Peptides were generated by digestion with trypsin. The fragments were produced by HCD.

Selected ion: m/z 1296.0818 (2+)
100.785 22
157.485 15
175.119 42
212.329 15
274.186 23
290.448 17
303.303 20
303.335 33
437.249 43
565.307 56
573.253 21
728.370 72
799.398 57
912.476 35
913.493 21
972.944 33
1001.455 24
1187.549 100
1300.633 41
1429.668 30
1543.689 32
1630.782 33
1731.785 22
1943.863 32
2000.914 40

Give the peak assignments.
175.119 (y1 +R), 274.186 (y2 +V), 437.249 (y3 +Y), 565.307 (y4 +Q), 728.370 (y5 +Y), 799.398 (y6 +A), 912.476 (y7 +L), 1187.549 (y9 +C[Carbamidomethyl]D), 1300.633 (y10 +I), 1429.668 (y11 +E), 1731.785 (y14 +TSN), 1943.863 (y16 +PD), 2000.914 (y17 +G), 573.253 (b6-18)

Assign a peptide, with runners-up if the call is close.
TSSDSLGPDTSNEIC[Carbamidomethyl]DLAYQYVR
Confidence: confident